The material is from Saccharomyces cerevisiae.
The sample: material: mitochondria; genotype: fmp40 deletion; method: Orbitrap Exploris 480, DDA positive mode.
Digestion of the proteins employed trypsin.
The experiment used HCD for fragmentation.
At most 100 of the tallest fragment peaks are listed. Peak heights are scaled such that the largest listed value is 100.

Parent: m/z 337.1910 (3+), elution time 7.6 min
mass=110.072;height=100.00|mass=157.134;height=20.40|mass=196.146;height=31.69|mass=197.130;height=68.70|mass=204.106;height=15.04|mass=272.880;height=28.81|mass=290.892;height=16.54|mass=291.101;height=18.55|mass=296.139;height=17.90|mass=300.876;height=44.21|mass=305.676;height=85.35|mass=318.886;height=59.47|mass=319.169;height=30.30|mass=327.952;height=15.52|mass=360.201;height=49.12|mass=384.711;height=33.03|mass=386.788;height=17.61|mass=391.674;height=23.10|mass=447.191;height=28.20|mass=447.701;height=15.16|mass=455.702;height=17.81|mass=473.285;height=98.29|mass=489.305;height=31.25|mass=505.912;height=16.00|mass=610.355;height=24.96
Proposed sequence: QLGTHLNAR - almost certain, 98%
PTMs: none
Error: +4.6 ppm
Matched intensity: 40%
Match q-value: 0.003
Organism: Saccharomyces cerevisiae
Neutral mass: 1008.551 Da
Matched peaks: 110.072: imm(H); 473.285: y4; 305.676: y5^2+; 360.201: y3; 384.711: y7^2+